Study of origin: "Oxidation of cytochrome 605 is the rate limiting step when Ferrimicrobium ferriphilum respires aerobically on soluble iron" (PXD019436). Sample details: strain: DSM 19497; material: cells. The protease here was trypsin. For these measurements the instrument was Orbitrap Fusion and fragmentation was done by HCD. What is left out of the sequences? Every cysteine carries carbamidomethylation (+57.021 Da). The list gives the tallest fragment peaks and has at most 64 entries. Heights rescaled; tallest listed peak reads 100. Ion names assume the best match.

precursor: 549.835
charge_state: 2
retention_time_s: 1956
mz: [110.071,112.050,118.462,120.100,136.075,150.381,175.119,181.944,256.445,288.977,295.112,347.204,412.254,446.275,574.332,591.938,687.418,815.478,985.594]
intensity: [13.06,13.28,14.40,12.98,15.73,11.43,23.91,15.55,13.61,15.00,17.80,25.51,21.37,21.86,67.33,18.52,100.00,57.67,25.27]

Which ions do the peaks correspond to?
y1 +R 175.119
y3 +TA 347.204
y4 +V 446.275
y5 +Q 574.332
y6 +L 687.418
y7 +Q 815.478
y9 +GL 985.594
b4 412.254

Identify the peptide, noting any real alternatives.
LGLQLQVTAR (high, 99%)

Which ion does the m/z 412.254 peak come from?
The ion b4 accounts for m/z 412.254: the first 4 residues (LGLQ), charge 1+.

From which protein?
Glycosyltransferase RgtA/B/C/D-like domain-containing protein (FEAC_29130, A0A0D8FQC8), residues 668 to 677.